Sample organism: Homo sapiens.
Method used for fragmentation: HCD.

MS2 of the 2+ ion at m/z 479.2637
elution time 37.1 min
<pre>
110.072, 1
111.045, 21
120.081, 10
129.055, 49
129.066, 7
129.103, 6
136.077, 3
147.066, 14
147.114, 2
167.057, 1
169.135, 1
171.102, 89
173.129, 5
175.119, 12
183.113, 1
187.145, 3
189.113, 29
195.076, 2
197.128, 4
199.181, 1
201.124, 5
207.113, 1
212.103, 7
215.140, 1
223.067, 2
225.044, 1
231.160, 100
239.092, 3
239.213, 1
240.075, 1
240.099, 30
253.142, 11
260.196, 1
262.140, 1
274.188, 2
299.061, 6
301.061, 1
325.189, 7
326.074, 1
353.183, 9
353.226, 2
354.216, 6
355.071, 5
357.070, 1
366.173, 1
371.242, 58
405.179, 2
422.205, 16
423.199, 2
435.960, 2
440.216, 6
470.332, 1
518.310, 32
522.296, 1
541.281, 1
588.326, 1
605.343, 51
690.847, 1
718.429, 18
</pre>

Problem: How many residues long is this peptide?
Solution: Residues: 8.

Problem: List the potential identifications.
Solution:
* (-17.03)-QQLSFPVR 99%

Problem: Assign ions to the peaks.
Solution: 120.08 immonium F, 169.14 int. PV-CO, 173.13 int. LS-CO, 175.12 y1, 183.11 int. LS-H2O, 197.13 int. PV, 201.12 int. LS, 212.10 a2, 240.10 b2, 274.19 y2, 325.19 a3, 353.18 b3, 354.22 y3-NH3, 371.24 y3, 422.21 b4-H2O, 440.22 b4, 518.31 y4, 605.34 y5, 718.43 y6

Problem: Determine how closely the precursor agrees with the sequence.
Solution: Since the calculated m/z is 479.2613, the error works out to +5.1 ppm.

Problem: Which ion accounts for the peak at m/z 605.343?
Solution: m/z 605.343: y5, the last 5 residues (SFPVR), charge 1+.

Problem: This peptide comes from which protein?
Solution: Membrane-bound transcription factor site-2 protease (MBTPS2, O43462), residues 316 to 323.